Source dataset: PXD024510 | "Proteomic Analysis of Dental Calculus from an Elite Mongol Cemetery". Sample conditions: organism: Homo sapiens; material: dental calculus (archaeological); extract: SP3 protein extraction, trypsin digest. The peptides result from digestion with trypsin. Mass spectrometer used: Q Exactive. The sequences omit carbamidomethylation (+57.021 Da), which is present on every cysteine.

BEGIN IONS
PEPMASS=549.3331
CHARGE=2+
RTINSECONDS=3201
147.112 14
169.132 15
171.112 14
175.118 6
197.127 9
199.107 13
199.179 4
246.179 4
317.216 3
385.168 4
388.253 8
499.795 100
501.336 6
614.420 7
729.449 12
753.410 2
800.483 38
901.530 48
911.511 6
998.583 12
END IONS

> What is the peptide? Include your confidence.
VPTADLLAAVK
Confidence: 0.99

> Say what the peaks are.
147.112 (y1), 169.132 (a2), 171.112 (int. AV), 197.127 (b2), 199.107 (int. PT), 246.179 (y2), 317.216 (y3), 385.168 (int. PTAD), 388.253 (y4), 499.795 (y10²⁺), 501.336 (y5), 614.420 (y6), 729.449 (y7), 800.483 (y8), 901.530 (y9), 998.583 (y10)

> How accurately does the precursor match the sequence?
Compared with the calculated m/z (549.3319), the error amounts to +2.2 ppm.